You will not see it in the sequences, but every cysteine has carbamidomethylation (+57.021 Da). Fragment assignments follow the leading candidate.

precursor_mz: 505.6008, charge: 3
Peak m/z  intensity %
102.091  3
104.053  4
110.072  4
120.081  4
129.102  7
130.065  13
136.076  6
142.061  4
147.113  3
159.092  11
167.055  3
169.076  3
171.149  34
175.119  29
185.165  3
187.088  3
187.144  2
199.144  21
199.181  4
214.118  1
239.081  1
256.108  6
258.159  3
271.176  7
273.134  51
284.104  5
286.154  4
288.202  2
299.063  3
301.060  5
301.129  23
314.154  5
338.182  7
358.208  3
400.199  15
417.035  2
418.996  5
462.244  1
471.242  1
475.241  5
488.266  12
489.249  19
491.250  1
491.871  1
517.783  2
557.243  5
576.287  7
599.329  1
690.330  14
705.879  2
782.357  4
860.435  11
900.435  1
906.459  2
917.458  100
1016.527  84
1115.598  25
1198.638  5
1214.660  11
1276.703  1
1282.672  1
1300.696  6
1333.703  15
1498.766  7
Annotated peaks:
175.119  y1 +R
338.182  y2 +Y
475.241  y3 +H
576.287  y4 +T
690.330  y5 +N
860.435  y7 +GL
917.458  y8 +G
1016.527  y9 +V
1115.598  y10 +V
1214.660  y11 +V
301.129  b2 +NW
400.199  b3 +V
900.435  y8-17
599.329  y11-17^2
284.104  b2-17
273.134  a2
171.149  internal VV-28
199.144  internal VV
214.118  internal VGG
258.159  internal WV-28
286.154  internal WV
110.072  imm(H)
136.076  imm(Y)
159.092  imm(W)
Candidate: NWVVVGGLNTHYR
How sure: 99%
PTMs: none
Chemical formula: C69H103N21O18
Calculated mass: 1513.7790 Da
Intensity explained: 72%
Cleavages seen: 10 of 12
Species: Homo sapiens
Observed mass: 1513.781 Da
Order not shown by the fragments: N1-W2, G7-L8

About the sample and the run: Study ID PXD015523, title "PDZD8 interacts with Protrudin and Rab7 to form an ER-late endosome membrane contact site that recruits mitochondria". Derived from Homo sapiens. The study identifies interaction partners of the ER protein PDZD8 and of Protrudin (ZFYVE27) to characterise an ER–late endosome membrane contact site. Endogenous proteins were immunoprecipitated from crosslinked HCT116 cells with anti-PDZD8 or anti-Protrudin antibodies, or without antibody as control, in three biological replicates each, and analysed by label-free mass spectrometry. Experimental condition: strain: HCT116; material: cells; treatment: DSP crosslinking; extract: immunoprecipitation, on-bead tryptic digest. Digested with trypsin. Instrument: Q Exactive Plus. Processing: isotope clusters collapsed and converted to charge 1; other peaks left as measured.